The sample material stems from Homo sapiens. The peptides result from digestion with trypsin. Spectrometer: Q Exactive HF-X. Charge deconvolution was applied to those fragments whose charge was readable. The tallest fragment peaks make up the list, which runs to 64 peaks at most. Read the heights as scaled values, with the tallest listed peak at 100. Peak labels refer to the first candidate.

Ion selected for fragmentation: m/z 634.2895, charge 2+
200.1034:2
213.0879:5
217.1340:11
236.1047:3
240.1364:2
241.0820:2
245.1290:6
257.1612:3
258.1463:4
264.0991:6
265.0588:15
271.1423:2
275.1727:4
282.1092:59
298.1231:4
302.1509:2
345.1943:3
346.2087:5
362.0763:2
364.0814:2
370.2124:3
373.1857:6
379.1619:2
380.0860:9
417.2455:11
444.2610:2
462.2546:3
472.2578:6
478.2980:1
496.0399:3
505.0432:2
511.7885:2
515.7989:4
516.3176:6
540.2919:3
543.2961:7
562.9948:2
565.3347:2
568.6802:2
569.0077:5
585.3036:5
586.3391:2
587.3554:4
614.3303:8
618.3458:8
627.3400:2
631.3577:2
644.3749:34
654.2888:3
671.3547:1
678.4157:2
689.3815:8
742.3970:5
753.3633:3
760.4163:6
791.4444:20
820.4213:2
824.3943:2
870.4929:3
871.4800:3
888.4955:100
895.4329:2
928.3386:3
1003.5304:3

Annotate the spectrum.
ion	m/z
internal AQ	200.1034
internal PD	213.0879
internal PF-CO	217.1340
internal PF	245.1290
y2-H2O	257.1612
y2-NH3	258.1463
b2	265.0588
internal AAQ	271.1423
y2	275.1727
b3-H3PO4	282.1092
internal PFG	302.1509
y3	346.2087
b3-H2O	362.0763
internal VAAQ	370.2124
internal PFGA	373.1857
b4-H3PO4	379.1619
b3	380.0860
y4	417.2455
internal PFGAV	472.2578
y5	516.3176
internal PFGAVA	543.2961
precursor-H3PO4^2	585.3036
y6	587.3554
y7-NH3	627.3400
y7	644.3749
b7-H3PO4	654.2888
b8-H3PO4	753.3633
y8	791.4444
b9-H3PO4	824.3943
y9-NH3	871.4800
y9	888.4955
b10-H3PO4	895.4329
y10	1003.5304

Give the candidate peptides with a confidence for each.
S[+79.9663]PDPFGAVAAQK
Match confidence: confident

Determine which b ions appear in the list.
b2 and b3.

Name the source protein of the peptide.
TSC22 domain family protein 4 (TSC22D4, Q9Y3Q8), residues 279 to 290.

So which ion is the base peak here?
At m/z 888.4955: y9, corresponding to the last 9 residues (PFGAVAAQK), charge 1+.